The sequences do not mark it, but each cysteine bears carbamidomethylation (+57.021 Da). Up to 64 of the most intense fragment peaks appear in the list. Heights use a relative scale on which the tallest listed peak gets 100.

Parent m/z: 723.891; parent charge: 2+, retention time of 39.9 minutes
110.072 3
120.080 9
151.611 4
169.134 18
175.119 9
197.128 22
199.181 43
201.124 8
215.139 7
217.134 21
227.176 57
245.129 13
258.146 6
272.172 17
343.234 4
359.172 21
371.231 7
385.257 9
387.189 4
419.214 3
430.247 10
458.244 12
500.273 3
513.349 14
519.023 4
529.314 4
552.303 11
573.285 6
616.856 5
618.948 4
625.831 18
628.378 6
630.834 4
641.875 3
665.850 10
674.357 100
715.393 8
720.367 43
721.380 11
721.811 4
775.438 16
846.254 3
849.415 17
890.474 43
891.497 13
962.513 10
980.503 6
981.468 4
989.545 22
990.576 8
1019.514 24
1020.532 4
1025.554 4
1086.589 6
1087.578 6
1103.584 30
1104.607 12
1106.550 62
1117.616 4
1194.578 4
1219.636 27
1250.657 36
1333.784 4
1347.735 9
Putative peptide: VPFNVDFDKLPR
Match confidence: almost certain
Theoretical neutral mass: 1445.7667 Da | Matched intensity: 50% | Bonds covered: 11 of 11 | From protein: E3 ubiquitin-protein ligase RNF213 (RNF213, Q63HN8) | Position in protein: 2359-2370 | Precursor neutral mass: 1445.767 Da | Residues whose order the peaks leave open: none
Labelled peaks: immonium F at 120.080; a2 at 169.134; y1 at 175.119; b2 at 197.128; int PF-CO at 217.134; int PF at 245.129; y2 at 272.172; int PFN at 359.172; y3 at 385.257; a4 at 430.247; b4 at 458.244; y4 at 513.349; y9++ at 552.303; y10++ at 625.831; y5 at 628.378; y11-NH3++ at 665.850; y11++ at 674.357; y6 at 775.438; y7 at 890.474; y8 at 989.545; y9 at 1103.584; y10 at 1250.657

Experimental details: This sample is of Homo sapiens origin. The digest was prepared with trypsin. Frag. method: HCD.